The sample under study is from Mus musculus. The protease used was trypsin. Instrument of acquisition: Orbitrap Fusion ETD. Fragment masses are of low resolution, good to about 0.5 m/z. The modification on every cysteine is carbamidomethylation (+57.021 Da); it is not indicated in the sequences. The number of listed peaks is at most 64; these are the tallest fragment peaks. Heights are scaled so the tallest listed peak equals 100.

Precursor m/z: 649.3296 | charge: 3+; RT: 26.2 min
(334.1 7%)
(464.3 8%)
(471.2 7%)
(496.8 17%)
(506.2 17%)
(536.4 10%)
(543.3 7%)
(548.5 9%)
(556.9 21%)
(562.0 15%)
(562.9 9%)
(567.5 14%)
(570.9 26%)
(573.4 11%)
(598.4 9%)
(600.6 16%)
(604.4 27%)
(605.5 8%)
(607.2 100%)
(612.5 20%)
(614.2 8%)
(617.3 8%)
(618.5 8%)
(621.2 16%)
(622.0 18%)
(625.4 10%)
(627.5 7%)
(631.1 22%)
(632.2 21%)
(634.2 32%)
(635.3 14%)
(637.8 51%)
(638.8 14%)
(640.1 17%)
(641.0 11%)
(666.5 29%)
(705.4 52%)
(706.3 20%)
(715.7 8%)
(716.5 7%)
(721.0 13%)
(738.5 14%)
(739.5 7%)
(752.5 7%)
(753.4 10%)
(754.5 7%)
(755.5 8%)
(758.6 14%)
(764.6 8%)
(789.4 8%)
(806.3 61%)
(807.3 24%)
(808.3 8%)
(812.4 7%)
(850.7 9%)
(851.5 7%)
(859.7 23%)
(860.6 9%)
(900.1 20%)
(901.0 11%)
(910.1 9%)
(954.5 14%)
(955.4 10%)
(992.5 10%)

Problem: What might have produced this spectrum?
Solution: LDNQGKINAWTAQSNSAK (99%)

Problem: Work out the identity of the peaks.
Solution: 471.2 (b4) | 496.8 (y9 2+) | 506.2 (y5) | 570.9 (b10 2+) | 617.3 (y6-NH3) | 621.2 (b11 2+) | 634.2 (y6) | 635.3 (y6 M+1) | 705.4 (y7) | 706.3 (y7 M+1) | 721.0 (b13 2+) | 738.5 (y14 2+) | 755.5 (b14-H2O 2+) | 764.6 (b14 2+) | 789.4 (y8-NH3) | 806.3 (y8) | 807.3 (y8 M+1) | 812.4 (b15-H2O 2+) | 859.7 (y16 2+) | 954.5 (b9) | 955.4 (b9 M+1) | 992.5 (y9)

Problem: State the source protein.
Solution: Lactadherin (Mfge8, P21956), residues 347 to 364.

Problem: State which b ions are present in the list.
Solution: b4, b9, b10, b11, b13 and b14.